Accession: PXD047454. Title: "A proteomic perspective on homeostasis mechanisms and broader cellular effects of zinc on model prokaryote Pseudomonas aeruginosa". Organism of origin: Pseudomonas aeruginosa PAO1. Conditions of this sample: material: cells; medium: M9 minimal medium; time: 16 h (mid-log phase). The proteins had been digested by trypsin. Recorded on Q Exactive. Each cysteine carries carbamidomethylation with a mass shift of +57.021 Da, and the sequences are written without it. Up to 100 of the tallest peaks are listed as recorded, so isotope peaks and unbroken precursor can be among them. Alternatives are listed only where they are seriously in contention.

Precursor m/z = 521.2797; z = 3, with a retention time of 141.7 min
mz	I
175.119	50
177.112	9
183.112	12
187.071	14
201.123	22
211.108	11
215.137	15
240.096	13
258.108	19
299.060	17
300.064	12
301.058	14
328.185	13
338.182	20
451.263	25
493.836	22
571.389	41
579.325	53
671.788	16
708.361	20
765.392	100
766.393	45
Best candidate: EVVLEQVGEQLYR
How sure: 99%
Other contenders: none
PTMs: none; Calculated monoisotopic mass: 1560.8148 Da; Backbone bonds with an ion: 7 of 12; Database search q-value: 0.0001; Order not fixed by the main ion series: E1-V3, L4-V7
Peak annotations: 175.119 y(1) | 187.071 internal GE | 201.123 a(2) | 211.108 b(2)-H2O | 240.096 internal EQ-H2O | 258.108 internal EQ | 328.185 b(3) | 338.182 y(2) | 451.263 y(3) | 579.325 y(4) | 708.361 y(5) | 765.392 y(6) | 766.393 y(6) iso1